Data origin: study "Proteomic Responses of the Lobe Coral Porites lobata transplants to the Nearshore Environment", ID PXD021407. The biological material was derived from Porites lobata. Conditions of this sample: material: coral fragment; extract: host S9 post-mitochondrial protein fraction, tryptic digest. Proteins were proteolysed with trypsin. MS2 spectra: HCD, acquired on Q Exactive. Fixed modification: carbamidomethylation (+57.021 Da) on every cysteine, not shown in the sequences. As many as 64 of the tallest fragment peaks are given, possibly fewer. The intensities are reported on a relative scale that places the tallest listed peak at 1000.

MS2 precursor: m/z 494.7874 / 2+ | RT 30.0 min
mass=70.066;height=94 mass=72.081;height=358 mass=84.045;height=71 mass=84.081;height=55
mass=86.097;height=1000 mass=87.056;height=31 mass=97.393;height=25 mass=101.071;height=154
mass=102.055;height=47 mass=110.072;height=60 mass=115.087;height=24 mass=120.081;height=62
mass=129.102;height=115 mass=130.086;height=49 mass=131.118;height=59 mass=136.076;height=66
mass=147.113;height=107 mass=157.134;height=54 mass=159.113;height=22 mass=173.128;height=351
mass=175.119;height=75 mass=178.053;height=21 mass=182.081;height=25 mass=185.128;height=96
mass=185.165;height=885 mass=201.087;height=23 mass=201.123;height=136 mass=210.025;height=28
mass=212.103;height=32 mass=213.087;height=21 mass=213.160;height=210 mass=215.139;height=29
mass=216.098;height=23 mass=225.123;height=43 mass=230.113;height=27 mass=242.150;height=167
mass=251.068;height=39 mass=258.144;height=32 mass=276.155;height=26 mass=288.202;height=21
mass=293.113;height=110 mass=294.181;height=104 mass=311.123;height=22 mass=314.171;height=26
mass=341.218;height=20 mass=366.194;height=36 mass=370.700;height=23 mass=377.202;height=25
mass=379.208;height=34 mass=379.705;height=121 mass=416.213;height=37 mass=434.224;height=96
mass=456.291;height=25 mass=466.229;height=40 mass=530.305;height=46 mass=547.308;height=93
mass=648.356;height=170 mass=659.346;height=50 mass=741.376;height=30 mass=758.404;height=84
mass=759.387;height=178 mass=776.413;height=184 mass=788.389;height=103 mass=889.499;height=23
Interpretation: VIQTLGTEK
Confidence: confident
Chemical formula: C43H77N11O15
Monoisotopic mass: 987.5601 Da
Mass error: +0.2 ppm
Bonds covered: 8 of 8
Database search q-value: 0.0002
Observed mass: 987.560 Da
Residues whose order the peaks leave open: none
Identified fragments: 72.08 (immonium V), 84.05 (immonium E-H2O), 84.08 (immonium K-NH3), 86.10 (immonium L/I), 101.07 (immonium Q), 102.06 (immonium E), 129.10 (y1-H2O+), 130.09 (y1-NH3+), 147.11 (y1+), 185.17 (a2+), 212.10 (int QT-H2O), 213.16 (b2+), 215.14 (int TL), 230.11 (int QT), 242.15 (int IQ), 258.14 (y2-H2O+), 276.16 (y2+), 341.22 (b3+), 377.20 (y3+), 379.71 (y7-H2O++), 416.21 (y4-H2O+), 434.22 (y4+), 547.31 (y5+), 648.36 (y6+), 758.40 (y7-H2O+), 759.39 (y7-NH3+), 776.41 (y7+), 889.50 (y8+)